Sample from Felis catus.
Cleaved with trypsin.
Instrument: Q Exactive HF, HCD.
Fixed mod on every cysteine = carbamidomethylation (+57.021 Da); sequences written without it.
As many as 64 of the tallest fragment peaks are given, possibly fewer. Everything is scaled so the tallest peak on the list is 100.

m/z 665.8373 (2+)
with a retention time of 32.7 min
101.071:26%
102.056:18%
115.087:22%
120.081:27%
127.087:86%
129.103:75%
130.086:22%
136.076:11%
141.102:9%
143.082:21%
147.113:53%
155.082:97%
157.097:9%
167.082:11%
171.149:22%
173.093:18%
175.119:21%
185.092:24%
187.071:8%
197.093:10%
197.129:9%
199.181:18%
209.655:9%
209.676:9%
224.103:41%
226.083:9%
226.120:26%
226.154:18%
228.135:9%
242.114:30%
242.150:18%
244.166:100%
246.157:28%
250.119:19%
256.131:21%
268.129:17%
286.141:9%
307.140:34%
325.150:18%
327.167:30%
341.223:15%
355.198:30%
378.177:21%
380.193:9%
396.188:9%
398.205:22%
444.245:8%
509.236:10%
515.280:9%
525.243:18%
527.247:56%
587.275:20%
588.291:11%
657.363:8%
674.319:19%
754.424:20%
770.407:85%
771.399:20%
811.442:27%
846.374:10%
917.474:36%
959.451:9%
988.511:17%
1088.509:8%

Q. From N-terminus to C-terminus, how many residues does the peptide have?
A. 14 residues.

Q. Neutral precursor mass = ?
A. 1329.660 Da [(m/z − 1.00728) × 2].

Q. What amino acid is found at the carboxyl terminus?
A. It is lysine (K).

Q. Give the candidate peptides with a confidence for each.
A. GPSTAFPSAAAEPK [99%]

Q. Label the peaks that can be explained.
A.
mz,ion
147.113,y1+
244.166,y2+
444.245,y4+
515.280,y5+
770.407,y8+
917.474,y9+
988.511,y10+
155.082,b2+
242.114,b3+
129.103,y1-H2O+
130.086,y1-NH3+
226.154,y2-H2O+
355.198,y3-H2O+
224.103,b3-H2O+
325.150,b4-H2O+
396.188,b5-H2O+
127.087,a2+
115.087,internal AA-CO
143.082,internal AA
157.097,internal PS-CO
167.082,internal PS-H2O
173.093,internal TA
185.092,internal PS
256.131,internal PSA
268.129,internal PST-H2O
286.141,internal PST
327.167,internal PSAA
398.205,internal PSAAA
527.247,internal PSAAAE
102.056,E immonium
120.081,F immonium

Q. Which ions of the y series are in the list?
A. y1, y2, y4, y5, y8, y9 and y10.

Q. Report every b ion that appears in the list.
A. b2 and b3.

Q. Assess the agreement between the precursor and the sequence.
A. The theoretical value, m/z 665.8355, yields a relative error of +2.7 ppm.